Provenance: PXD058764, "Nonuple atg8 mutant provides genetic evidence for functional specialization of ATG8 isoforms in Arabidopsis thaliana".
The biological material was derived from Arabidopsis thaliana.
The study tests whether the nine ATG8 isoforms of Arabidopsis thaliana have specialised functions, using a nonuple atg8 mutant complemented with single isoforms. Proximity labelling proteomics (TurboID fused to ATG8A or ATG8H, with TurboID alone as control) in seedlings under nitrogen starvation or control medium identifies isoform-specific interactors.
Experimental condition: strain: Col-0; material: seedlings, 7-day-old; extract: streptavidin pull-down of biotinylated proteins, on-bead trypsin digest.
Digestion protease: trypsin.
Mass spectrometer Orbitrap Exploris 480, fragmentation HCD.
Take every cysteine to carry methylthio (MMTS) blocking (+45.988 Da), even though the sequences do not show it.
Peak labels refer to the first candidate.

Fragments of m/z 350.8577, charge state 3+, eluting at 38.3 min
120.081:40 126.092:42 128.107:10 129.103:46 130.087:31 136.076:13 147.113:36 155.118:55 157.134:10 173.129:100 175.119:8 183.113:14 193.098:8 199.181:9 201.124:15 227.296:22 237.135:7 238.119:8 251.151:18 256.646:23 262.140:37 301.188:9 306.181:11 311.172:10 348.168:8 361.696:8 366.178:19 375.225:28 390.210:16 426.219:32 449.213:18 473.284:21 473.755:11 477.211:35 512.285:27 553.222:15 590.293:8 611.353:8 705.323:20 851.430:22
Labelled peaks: 147.113 -> y1 | 262.140 -> y2 | 375.225 -> y3 | 512.285 -> y4 | 256.646 -> y4^2+ | 611.353 -> y5 | 306.181 -> y5^2+ | 183.113 -> b2 | 311.172 -> b3 | 129.103 -> y1-H2O | 130.087 -> y1-NH3 | 361.696 -> y6-H2O^2+ | 851.430 -> y7-NH3 | 426.219 -> y7-NH3^2+ | 155.118 -> a2 | 348.168 -> EVH-H2O internal | 366.178 -> EVH internal
ID: S[Dehydrated]LQEVHLDK [65%] or SLQE[Dehydrated]VHLDK [20%]
Measured neutral mass: 1049.551 Da